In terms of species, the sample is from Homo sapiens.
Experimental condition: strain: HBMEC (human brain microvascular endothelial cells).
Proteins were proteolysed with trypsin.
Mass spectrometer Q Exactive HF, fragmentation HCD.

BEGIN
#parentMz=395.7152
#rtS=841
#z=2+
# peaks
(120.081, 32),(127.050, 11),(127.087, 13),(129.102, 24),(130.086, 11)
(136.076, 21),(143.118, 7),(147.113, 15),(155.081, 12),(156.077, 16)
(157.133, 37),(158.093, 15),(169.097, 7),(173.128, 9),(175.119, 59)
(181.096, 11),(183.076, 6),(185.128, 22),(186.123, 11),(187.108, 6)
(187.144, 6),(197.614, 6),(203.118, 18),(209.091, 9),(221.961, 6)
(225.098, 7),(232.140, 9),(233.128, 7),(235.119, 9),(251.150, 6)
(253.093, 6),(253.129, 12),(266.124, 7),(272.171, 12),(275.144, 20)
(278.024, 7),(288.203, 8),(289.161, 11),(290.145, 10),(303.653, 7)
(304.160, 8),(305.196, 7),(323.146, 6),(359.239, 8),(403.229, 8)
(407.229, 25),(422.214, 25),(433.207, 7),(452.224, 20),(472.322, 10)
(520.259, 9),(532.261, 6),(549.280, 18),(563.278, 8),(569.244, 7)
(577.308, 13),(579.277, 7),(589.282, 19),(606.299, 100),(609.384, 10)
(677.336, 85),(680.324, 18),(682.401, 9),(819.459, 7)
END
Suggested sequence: IAGPYNR
Certainty: very strong
Elemental formula: C35H55N11O10 | Backbone bonds with an ion: 6 of 6 | Species: Homo sapiens | Observed mass: 789.416 Da | Peptide ends: one end was not made by the enzyme | Residues whose order the peaks leave open: none
Annotated peaks:
mz,ion
175.119,y1
289.161,y2
452.224,y3
549.280,y4
275.144,y4^2
606.299,y5
303.653,y5^2
677.336,y6
185.128,b2
158.093,y1-NH3
157.133,a2
127.087,int(GP-CO)
155.081,int(GP)
136.076,Y immonium